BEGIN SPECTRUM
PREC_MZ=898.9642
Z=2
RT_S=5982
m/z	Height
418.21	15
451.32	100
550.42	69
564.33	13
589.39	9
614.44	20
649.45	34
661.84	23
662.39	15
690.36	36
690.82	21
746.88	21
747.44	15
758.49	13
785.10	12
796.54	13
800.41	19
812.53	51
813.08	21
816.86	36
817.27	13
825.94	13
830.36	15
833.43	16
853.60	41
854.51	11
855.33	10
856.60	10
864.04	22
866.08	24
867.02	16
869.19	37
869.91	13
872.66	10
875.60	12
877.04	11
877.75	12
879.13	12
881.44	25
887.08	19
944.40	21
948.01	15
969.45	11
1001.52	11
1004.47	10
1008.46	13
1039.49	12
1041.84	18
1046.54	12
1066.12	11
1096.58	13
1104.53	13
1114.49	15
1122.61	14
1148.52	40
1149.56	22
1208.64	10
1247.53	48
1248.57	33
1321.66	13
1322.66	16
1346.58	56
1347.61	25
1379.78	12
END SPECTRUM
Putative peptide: (ac)-MMLGPEGGEGFVVK(tmtpro)
Posterior probability: 0.99
Lower-ranked matches: n/a
PTMs: acetylation on the N-terminus and a TMTpro tag on K14
Molecular formula: C74[13C]7H130N16[15N]2O23S2
Theoretical neutral mass: 1795.9173 Da
Precursor mass error: -1.9 ppm
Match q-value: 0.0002
Organism: Homo sapiens
Interpreted peaks:
mz,ion
418.21,b3
451.32,y1
550.42,y2
649.45,y3
661.84,y10++
690.36,y11++
746.88,y12++
796.54,y4
812.53,y13++
853.60,y5
854.51,y5 13C
944.40,b9
1001.52,b10
1039.49,y7
1096.58,y8
1148.52,b11
1149.56,b11 13C
1208.64,y9-NH3
1247.53,b12
1248.57,b12 13C
1322.66,y10
1346.58,b13
1347.61,b13 13C
1379.78,y11

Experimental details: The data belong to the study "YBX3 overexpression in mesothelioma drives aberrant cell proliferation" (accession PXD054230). Sample organism: Homo sapiens. Sample conditions: material: cultured cells; mixed conditions: mesothelioma patient-derived cell lines 7T, 8T, 13T and healthy primary control cells. Proteins were subjected to digestion with trypsin. Run on Orbitrap Fusion Lumos, fragmented with CID. Fragment tolerance: 0.5 m/z.